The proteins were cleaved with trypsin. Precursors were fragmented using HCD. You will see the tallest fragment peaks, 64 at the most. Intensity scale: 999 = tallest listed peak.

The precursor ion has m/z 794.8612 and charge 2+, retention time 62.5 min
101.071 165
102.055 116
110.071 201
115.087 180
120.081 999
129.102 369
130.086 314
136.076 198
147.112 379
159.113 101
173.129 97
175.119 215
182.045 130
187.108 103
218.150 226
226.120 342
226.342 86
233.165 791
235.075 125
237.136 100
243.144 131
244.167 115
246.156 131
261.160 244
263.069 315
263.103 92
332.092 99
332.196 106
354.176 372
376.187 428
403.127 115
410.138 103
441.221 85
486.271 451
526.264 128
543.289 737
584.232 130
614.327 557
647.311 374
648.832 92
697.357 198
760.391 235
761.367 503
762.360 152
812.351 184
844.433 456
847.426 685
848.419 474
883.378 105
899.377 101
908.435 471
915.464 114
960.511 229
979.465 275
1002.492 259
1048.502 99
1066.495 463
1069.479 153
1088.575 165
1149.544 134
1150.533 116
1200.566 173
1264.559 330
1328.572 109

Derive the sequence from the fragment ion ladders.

The uncharged mass of the precursor at m/z 794.8612 (2+) is 1587.708 Da.

y series read C-terminus first; origin at water plus a proton (19.018):
y1 147.112: +128.094 = K
y2 218.150: +71.038 = A
y3 332.196: +114.046 = N
y5 486.271: +154.075 = a gap (could be G + P, in either order)
y6 543.289: +57.018 = G
y7 614.327: +71.038 = A
y8 761.367: +147.040 = M(+15.99)
y9 908.435: +147.068 = F
y10 979.465: +71.030 = A
y11 1066.495: +87.030 = S
y13 1328.572: +262.077 = a gap (could be D + F, or D + M(+15.99), or M + M, in either order)
Last y ion to whole peptide (MH+): 260.14 = a gap (could be F + L/I, in either order)

b ladder, read from the N-terminal end, beginning with a proton (1.007):
b2 261.160: +260.153 = a gap (could be F + L/I, in either order)
b3 376.187: +115.027 = D

From b 376.187, y 1066.495 and the neutral mass: 147.04 = M(+15.99)

Combined: (260.153 Da)DM[Oxidation]SAFM[Oxidation]AG(154.075 Da)NAK. These steps give only the mass of each gap.

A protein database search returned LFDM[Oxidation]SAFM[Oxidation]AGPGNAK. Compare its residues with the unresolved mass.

LF accounts for the 260.153 gap (calc. 260.152).
PG accounts for the 154.075 gap (calc. 154.074).
Peptide mass: 1587.706 Da (calculated).

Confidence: 0.99
Peak assignments: 147.112 y1+ +K, 218.150 y2+ +A, 332.196 y3+ +N, 486.271 y5+ +PG, 543.289 y6+ +G, 614.327 y7+ +A, 761.367 y8+ +M[Oxidation], 908.435 y9+ +F, 979.465 y10+ +A, 1066.495 y11+ +S, 1328.572 y13+ +DM[Oxidation], 261.160 b2+ +LF, 376.187 b3+ +D, 129.102 y1-H2O+, 130.086 y1-NH3+, 526.264 y6-NH3+, 844.433 y9-CH4SO+, 915.464 y10-CH4SO+, 1048.502 y11-H2O+, 1149.544 y12-CH4SO+, 1264.559 y13-CH4SO+, 243.144 b2-H2O+, 233.165 a2+, 226.120 internal AGP, 235.075 internal M[Oxidation]S, 263.069 internal DM[Oxidation], 263.103 internal FD, 410.138 internal FDM[Oxidation], 120.081 imm(F)